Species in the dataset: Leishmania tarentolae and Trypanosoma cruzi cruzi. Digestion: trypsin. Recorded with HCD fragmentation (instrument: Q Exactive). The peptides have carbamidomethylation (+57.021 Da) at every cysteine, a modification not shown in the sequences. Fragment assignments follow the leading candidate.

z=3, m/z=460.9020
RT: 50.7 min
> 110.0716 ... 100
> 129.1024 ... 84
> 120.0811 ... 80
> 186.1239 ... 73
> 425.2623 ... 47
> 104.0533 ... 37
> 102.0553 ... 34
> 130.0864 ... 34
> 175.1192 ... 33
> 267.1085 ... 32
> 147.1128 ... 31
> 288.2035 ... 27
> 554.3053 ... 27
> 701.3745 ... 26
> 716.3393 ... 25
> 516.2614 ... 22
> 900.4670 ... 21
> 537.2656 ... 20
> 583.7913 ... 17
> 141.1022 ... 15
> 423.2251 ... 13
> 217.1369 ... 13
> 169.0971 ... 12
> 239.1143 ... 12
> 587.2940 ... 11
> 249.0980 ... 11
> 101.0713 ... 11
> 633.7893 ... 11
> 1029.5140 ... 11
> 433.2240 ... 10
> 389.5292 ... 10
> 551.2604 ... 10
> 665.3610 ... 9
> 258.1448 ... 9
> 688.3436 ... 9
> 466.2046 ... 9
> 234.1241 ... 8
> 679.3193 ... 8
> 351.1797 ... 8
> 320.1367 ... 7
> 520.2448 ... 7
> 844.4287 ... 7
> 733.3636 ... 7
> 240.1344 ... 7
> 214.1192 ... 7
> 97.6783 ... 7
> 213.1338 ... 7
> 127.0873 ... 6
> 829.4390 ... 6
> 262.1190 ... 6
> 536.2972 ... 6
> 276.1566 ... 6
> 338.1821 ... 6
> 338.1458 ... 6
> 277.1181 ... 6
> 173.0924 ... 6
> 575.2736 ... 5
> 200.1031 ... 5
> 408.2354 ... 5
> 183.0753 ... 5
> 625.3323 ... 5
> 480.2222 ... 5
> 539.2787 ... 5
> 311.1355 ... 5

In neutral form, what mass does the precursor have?
In daltons, 1379.684, from (m/z − 1.00728) × 3.

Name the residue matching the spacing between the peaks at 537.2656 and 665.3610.
The residue matching the gap of 128.0954 is lysine (K), residue mass 128.0950.

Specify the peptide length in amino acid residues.
It has 11 residues.

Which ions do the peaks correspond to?
147.1128 -> y1+ | 276.1566 -> y2+ | 423.2251 -> y3+ | 537.2656 -> y4+ | 665.3610 -> y5+ | 433.2240 -> y7++ | 625.3323 -> y10++ | 516.2614 -> b4+ | 587.2940 -> b5+ | 716.3393 -> b6+ | 844.4287 -> b7+ | 129.1024 -> y1-H2O+ | 130.0864 -> y1-NH3+ | 258.1448 -> y2-H2O+ | 520.2448 -> y4-NH3+ | 217.1369 -> a2+ | 688.3436 -> a6+ | 102.0553 -> Imm-E | 104.0533 -> Imm-M | 120.0811 -> Imm-F

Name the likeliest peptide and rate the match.
MLRDAEKNFEK (99%)

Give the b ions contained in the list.
b4, b5, b6 and b7.

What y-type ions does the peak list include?
y1, y2, y3, y4, y5, y7 and y10.

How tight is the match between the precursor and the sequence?
Computed m/z 460.9029, giving -1.9 ppm error.

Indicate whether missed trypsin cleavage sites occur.
2, located after R3 and K7.